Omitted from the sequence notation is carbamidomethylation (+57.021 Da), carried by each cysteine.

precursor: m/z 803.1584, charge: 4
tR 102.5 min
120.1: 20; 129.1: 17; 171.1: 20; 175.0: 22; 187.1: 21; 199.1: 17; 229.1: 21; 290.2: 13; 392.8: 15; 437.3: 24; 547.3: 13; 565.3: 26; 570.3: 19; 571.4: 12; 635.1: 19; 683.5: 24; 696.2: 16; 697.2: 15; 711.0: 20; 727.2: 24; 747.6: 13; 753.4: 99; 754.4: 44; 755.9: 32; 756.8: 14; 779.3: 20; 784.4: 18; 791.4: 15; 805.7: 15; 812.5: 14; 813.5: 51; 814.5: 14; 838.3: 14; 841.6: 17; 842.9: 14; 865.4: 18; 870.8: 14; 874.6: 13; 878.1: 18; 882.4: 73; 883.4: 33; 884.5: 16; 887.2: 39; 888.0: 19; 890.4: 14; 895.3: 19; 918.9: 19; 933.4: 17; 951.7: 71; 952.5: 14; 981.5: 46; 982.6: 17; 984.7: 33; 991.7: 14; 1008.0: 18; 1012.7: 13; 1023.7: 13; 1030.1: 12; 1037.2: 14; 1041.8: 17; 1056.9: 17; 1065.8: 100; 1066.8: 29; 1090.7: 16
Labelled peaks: 120.1: imm. F | 129.1: a2+ | 175.0: y1+ | 290.2: y2+ | 392.8: b8++ | 437.3: y3+ | 547.3: y4-H2O+ | 565.3: y4+ | 570.3: b6+ | 683.5: b7+ | 753.4: y6+ | 754.4: y6+ 13C | 755.9: b15++ | 784.4: b8+ | 813.5: b16++ | 865.4: y7-NH3+ | 878.1: b17-H2O++ | 882.4: y7+ | 883.4: y7+ 13C | 887.2: b17++ | 951.7: b18++ | 981.5: y8+ | 982.6: y8+ 13C | 1008.0: b19++ | 1065.8: b20++
Peptide: VGKEGVITVEEAKGLDFELDVVEGMQFDR
Confidence: secure
Chemical formula: C141H225N35O48S
Monoisotopic mass: 3208.5962 Da
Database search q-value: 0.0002
Observed mass: 3208.604 Da
Residues whose order the peaks leave open: V1-V6, V9-L15, G24-M25

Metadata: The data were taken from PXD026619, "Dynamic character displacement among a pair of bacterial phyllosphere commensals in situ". The study covers Rhizobium sp. Leaf68 and Sphingomonas sp. Leaf257. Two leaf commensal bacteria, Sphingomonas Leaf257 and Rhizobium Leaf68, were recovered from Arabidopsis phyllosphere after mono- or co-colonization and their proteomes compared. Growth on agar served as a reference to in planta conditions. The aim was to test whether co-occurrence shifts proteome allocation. The protease used was trypsin. Measured on Orbitrap Fusion (HCD). Fragments were measured at unit resolution, so match them within 0.5 m/z.